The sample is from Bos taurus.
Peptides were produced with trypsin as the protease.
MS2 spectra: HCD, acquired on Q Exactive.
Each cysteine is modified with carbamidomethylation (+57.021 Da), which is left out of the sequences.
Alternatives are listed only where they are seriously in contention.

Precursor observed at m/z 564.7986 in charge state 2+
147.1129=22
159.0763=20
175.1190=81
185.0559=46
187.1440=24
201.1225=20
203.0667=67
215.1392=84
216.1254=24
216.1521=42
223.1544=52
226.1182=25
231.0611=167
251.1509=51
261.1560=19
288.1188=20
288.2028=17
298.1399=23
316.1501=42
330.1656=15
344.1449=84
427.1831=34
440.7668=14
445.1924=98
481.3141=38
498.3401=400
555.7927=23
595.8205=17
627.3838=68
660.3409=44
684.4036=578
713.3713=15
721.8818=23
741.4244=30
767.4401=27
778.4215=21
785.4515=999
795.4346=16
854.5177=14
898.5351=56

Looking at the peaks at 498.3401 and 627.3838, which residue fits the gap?
That is a gap of 129.0437, so it matches glutamate (E) (residue mass 129.0426).

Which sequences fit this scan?
DDITGEPLIR - 99%

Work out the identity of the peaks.
ion	m/z
internal-TG	159.0763
y1	175.1190
internal-IT-CO	187.1440
a2	203.0667
internal-IT	215.1392
b2	231.0611
internal-TGE	288.1188
y2	288.2028
a3	316.1501
internal-DIT	330.1656
b3	344.1449
b4-H2O	427.1831
y8-H2O++	440.7668
b4	445.1924
y4-NH3	481.3141
y4	498.3401
precursor-H2O++	555.7927
y5	627.3838
y6	684.4036
y7-H2O	767.4401
y7	785.4515
y8	898.5351

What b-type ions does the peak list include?
b2, b3 and b4.

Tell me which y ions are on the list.
y1, y2, y4, y5, y6, y7 and y8.

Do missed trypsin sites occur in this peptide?
It has none.